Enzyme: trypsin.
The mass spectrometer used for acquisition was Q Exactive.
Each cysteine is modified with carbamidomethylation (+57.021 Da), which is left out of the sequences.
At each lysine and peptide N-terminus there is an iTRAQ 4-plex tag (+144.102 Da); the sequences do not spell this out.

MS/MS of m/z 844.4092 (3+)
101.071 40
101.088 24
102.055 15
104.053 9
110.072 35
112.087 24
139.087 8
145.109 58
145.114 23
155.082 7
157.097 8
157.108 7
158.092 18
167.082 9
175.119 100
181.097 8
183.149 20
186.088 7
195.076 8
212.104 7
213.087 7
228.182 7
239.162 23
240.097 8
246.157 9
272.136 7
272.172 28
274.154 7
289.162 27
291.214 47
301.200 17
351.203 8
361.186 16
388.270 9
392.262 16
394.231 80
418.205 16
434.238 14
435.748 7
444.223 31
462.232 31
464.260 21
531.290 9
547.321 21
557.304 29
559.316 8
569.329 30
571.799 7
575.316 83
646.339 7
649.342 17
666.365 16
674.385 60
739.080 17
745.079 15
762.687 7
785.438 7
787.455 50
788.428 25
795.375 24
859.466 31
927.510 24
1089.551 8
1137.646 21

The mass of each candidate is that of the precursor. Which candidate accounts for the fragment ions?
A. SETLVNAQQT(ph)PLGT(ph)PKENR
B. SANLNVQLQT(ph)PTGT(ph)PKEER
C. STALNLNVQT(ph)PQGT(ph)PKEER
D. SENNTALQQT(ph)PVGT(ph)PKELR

Answer: A
The b and y ion matches total 11 for A, 1 for B, 1 for C and 2 for D.

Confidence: 99%
Assigned peaks: 175.119 (y(1)) | 289.162 (y(2)) | 418.205 (y(3)) | 787.455 (y(5)) | 394.231 (y(5)++) | 361.186 (b(2)) | 462.232 (b(3)) | 575.316 (b(4)) | 674.385 (b(5)) | 788.428 (b(6)) | 859.466 (b(7)) | 157.108 (y(1)-H2O) | 158.092 (y(1)-NH3) | 272.136 (y(2)-NH3) | 435.748 (y(6)-H3PO4++) | 927.510 (y(7)-H3PO4) | 464.260 (y(7)-H3PO4++) | 1137.646 (y(9)-H3PO4) | 569.329 (y(9)-H3PO4++) | 444.223 (b(3)-H2O) | 557.304 (b(4)-H2O) | 434.238 (a(3)) | 547.321 (a(4)) | 186.088 (int NA) | 101.071 (imm Q) | 102.055 (imm E) | 112.087 (imm R-NH3) | 145.109 (tag ion)